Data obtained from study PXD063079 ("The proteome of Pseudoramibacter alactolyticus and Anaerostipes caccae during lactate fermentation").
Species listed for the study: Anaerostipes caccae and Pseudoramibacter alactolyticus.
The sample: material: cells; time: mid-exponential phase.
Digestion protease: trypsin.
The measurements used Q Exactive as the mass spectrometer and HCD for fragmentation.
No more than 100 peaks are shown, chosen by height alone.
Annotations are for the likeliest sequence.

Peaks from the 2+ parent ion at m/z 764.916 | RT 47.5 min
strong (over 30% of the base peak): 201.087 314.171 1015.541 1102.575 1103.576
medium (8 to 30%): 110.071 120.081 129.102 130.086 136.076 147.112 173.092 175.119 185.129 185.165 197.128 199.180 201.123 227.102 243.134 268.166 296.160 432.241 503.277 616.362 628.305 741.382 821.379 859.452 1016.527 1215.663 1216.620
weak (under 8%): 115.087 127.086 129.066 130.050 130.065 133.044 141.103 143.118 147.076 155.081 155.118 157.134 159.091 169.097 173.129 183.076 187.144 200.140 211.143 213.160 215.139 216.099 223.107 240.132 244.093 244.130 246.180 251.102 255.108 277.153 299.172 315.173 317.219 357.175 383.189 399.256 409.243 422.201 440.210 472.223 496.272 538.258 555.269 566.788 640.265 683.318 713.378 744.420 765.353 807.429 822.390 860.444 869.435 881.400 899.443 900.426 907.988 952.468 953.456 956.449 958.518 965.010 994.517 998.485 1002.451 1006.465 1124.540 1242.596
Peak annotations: y1-H2O (129.102); y1-NH3 (130.086); y1 (147.112); internal AL-CO (157.134); a2 (173.092); internal IS-CO (173.129); b2-H2O (183.076); internal AL (185.129); b2 (201.087); internal IS (201.123); internal DQ-CO (216.099); internal DQ (244.093); internal SGV (244.130); y2 (246.180); b3-H2O (296.160); b3 (314.171); b3 M+1 (315.173); y3 (317.219); internal DQL (357.175); b4-H2O (409.243); y4 (432.241); b5-H2O (496.272); y5 (503.277); y6 (616.362); y7 (744.420); y8 (859.452); y9 (958.518); y10 (1015.541); y11 (1102.575); y11 M+1 (1103.576); y12 (1215.663)
ID: EALISGVDQLADAVK - secure, 99%
Elemental formula: C66H113N17O24; Matched intensity: 55%; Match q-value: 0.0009; Source protein: Chaperonin GroEL (groL, E6MF26); Organism: Pseudoramibacter alactolyticus; Precursor neutral mass: 1527.817 Da